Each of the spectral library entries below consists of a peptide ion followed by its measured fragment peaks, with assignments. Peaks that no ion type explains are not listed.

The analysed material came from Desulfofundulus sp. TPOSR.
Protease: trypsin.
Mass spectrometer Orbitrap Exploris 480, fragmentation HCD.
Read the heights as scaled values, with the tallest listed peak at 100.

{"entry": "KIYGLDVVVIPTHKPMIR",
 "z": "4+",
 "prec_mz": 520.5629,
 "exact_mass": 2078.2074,
 "peaks": [[110.072, 13, "imm(H)"], [136.076, 41, "imm(Y)"], [171.150, 9, "int VV-CO"], [175.119, 13, "y1+"], [193.098, 13, "int YG-CO"], [199.145, 12, "int VV"], [221.094, 6, "int YG"], [391.231, 14, "y6++"], [401.236, 4, "y3-H2O+"], [441.756, 9, "y7++"], [449.206, 8, "int YGLD"], [462.270, 5, "b4+"], [464.263, 5, "int PTHK"], [481.278, 10, "y8-H2O++"], [481.774, 7, "y8-NH3++"], [490.281, 100, "y8++"], [516.299, 25, "y4+"], [546.823, 31, "y9++"], [575.355, 6, "b5+"], [596.358, 28, "y10++"], [644.400, 14, "y5+"], [645.895, 15, "y11++"], [690.384, 37, "b6+"], [781.452, 8, "y6+"], [789.455, 31, "b7+"], [882.492, 8, "y7+"], [888.521, 9, "b8+"], [979.556, 35, "y8+"], [987.590, 5, "b9+"]]}
Chance of being right: 0.99

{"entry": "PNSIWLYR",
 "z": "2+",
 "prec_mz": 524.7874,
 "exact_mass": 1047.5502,
 "peaks": [[136.077, 8, "imm(Y)"], [159.093, 8, "imm(W)"], [175.119, 21, "y1+"], [184.109, 15, "a2+"], [195.077, 3, "b2-NH3+"], [202.085, 4, "int NS"], [212.104, 40, "b2+"], [281.124, 13, "b3-H2O+"], [282.111, 4, "b3-NH3+"], [299.136, 34, "b3+"], [300.175, 4, "int IW"], [321.158, 6, "y2-NH3+"], [338.184, 12, "y2+"], [384.226, 4, "a4+"], [394.213, 6, "b4-H2O+"], [412.224, 11, "b4+"], [434.243, 4, "y3-NH3+"], [451.267, 21, "y3+"], [515.784, 7, "precursor-H2O++"], [620.319, 5, "y4-NH3+"], [637.348, 100, "y4+"], [750.436, 28, "y5+"], [837.466, 83, "y6+"], [933.499, 7, "y7-H2O+"], [934.492, 14, "y7-NH3+"], [951.508, 93, "y7+"]]}
Chance of being right: 0.99

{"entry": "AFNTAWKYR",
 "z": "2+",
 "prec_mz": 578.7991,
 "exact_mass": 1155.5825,
 "peaks": [[120.081, 40, "imm(F)"], [136.076, 100, "imm(Y)"], [175.120, 26, "y1+"], [188.103, 4, "int NT-CO"], [191.119, 58, "a2+"], [216.098, 7, "int NT"], [219.113, 25, "b2+"], [262.120, 8, "int FN"], [333.153, 7, "b3+"], [338.182, 12, "y2+"], [412.724, 6, "y6++"], [416.192, 5, "b4-H2O+"], [434.204, 5, "b4+"], [460.743, 8, "y7-H2O++"], [461.237, 9, "y7-NH3++"], [466.281, 17, "y3+"], [469.747, 29, "y7++"], [487.231, 5, "b5-H2O+"], [534.768, 5, "y8-NH3++"], [543.284, 22, "y8++"], [569.795, 13, "precursor-H2O++"], [570.291, 16, "precursor-NH3++"], [652.360, 49, "y4+"], [723.396, 47, "y5+"], [824.430, 62, "y6+"], [920.473, 5, "y7-H2O+"], [921.460, 20, "y7-NH3+"], [938.489, 72, "y7+"]]}
Chance of being right: 0.99

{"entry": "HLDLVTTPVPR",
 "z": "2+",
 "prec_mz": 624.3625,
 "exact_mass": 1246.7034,
 "peaks": [[110.072, 60, "imm(H)"], [175.120, 4, "y1+"], [185.166, 6, "int LV-CO"], [213.162, 2, "int LV"], [223.156, 43, "a2+"], [251.151, 52, "b2+"], [255.146, 7, "y2-NH3+"], [272.174, 5, "y2+"], [342.206, 2, "int LDL"], [348.168, 9, "b3-H2O+"], [366.179, 16, "b3+"], [451.269, 5, "y4-NH3+"], [468.297, 8, "y4+"], [479.264, 13, "b4+"], [550.338, 4, "a5+"], [569.344, 7, "y5+"], [578.332, 10, "b5+"], [615.356, 10, "precursor-H2O++"], [661.372, 2, "b6-H2O+"], [670.391, 34, "y6+"], [679.383, 2, "b6+"], [762.412, 2, "b7-H2O+"], [769.460, 25, "y7+"], [780.432, 3, "b7+"], [882.544, 24, "y8+"], [976.550, 2, "b9+"], [997.572, 100, "y9+"], [1110.657, 40, "y10+"]]}
Chance of being right: 0.99

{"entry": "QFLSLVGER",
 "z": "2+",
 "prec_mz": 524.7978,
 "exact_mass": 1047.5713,
 "peaks": [[101.071, 6, "a1+"], [102.056, 6, "imm(E)"], [120.081, 10, "imm(F)"], [173.129, 6, "int LS-CO"], [175.120, 17, "y1+"], [183.113, 4, "int LS-H2O"], [201.124, 7, "int LS"], [248.141, 23, "a2+"], [258.124, 21, "b2-H2O+"], [259.108, 3, "b2-NH3+"], [276.135, 10, "b2+"], [344.159, 5, "y3-NH3+"], [361.184, 34, "y3+"], [371.210, 5, "b3-H2O+"], [372.193, 10, "b3-NH3+"], [389.220, 7, "b3+"], [443.226, 2, "y4-NH3+"], [458.246, 4, "b4-H2O+"], [459.222, 10, "b4-NH3+"], [460.253, 45, "y4+"], [515.789, 83, "precursor-H2O++"], [573.338, 35, "y5+"], [642.353, 5, "y6-H2O+"], [660.370, 100, "y6+"], [671.385, 3, "b6-NH3+"], [773.455, 79, "y7+"], [920.527, 14, "y8+"]]}
Chance of being right: 0.99

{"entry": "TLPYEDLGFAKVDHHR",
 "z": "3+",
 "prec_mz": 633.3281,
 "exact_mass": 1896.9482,
 "peaks": [[110.072, 28, "imm(H)"], [120.081, 15, "imm(F)"], [136.076, 18, "imm(Y)"], [175.120, 73, "y1+"], [187.145, 100, "a2+"], [215.139, 28, "b2+"], [449.240, 34, "y3+"], [505.193, 18, "int PYED"], [561.948, 59, "y14+++"], [590.332, 26, "y10++"], [647.837, 15, "y11++"], [663.337, 23, "y5+"], [703.850, 16, "y12-NH3++"], [712.357, 49, "y12++"], [793.894, 62, "b14++"], [833.414, 15, "y14-H2O++"], [842.422, 63, "y14++"], [842.922, 71, "y14++ isotope"], [862.472, 17, "y7+"], [1066.565, 18, "y9+"]]}
Chance of being right: 0.99